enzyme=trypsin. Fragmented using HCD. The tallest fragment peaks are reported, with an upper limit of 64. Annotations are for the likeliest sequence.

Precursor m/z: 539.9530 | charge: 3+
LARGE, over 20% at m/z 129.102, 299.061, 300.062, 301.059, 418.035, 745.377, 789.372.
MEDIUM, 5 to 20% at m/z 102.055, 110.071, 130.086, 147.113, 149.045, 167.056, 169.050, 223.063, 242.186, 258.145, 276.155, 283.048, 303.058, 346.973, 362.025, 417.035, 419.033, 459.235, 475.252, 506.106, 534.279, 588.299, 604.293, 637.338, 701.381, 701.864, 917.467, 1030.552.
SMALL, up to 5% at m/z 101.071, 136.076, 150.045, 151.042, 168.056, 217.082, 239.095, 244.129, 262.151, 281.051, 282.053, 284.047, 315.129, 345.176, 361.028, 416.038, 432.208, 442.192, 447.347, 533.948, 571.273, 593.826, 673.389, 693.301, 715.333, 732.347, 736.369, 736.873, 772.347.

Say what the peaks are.
147.113 y1 +K; 276.155 y2 +E; 475.252 y4 +AQ; 604.293 y5 +E; 732.347 y6 +Q; 789.372 y7 +G; 917.467 y8 +K; 459.235 y8^2; 1030.552 y9 +L; 593.826 y11^2 +GV; 637.338 y12^2 +S; 701.864 y13^2 +E; 745.377 y14^2 +S; 345.176 b3 +KSE; 432.208 b4 +S; 588.299 b6 +GV; 701.381 b7 +L; 736.369 b14^2; 129.102 y1-H2O; 130.086 y1-NH3; 258.145 y2-H2O; 772.347 y7-NH3; 571.273 b6-NH3; 673.389 a7; 533.948 p-H2O^3; 534.279 p-NH3^3; 244.129 internal SGV; 315.129 internal GQE; 101.071 immonium Q; 102.055 immonium E; 736.873 b14^2 isotope

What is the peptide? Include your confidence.
KSESGVLKGQEAQEK
Conf.: near certain

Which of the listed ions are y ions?
y1, y2, y4, y5, y6, y7, y8, y9, y11, y12, y13 and y14.

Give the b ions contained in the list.
b3, b4, b6, b7 and b14.

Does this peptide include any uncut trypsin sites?
2 missed: after K1 and K8.

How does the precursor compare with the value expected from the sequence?
The expected m/z is 539.9529, making the error +0.1 ppm.